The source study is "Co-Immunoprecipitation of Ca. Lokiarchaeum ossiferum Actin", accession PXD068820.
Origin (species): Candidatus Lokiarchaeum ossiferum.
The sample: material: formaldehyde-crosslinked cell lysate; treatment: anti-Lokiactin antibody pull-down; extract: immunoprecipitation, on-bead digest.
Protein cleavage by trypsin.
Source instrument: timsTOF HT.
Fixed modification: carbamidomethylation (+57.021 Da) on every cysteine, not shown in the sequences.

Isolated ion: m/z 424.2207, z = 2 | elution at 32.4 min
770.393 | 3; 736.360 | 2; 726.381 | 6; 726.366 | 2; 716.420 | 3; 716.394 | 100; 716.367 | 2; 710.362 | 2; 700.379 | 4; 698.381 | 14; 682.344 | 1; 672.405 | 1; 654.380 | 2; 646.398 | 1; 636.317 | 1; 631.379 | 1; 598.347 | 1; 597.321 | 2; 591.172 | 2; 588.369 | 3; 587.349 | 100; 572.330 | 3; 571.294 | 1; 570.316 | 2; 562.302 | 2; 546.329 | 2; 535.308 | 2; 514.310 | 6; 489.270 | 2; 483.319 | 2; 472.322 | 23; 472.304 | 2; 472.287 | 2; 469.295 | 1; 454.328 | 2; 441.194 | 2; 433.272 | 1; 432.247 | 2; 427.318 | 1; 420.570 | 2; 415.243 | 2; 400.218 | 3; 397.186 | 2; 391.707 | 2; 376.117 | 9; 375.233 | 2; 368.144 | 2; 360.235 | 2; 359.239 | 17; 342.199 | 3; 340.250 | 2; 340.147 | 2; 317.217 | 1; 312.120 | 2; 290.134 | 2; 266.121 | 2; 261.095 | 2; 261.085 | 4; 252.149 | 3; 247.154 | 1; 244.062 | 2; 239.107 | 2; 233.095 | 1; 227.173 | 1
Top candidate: MEDILAR - 0.98
PTMs: none; Molecular formula: C35H62N10O12S; Mass error: -0.1 ppm; Explained intensity: 71%; Bond coverage: 4 of 6; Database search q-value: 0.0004; Protein's organism: Candidatus Lokiarchaeum; Measured neutral mass: 846.427 Da
Marked peaks: 227.173 IL internal, 233.095 a2, 342.199 DIL internal, 359.239 y3, 376.117 b3, 472.322 y4, 570.316 y5-NH3, 587.349 y5, 698.381 y6-H2O, 716.394 y6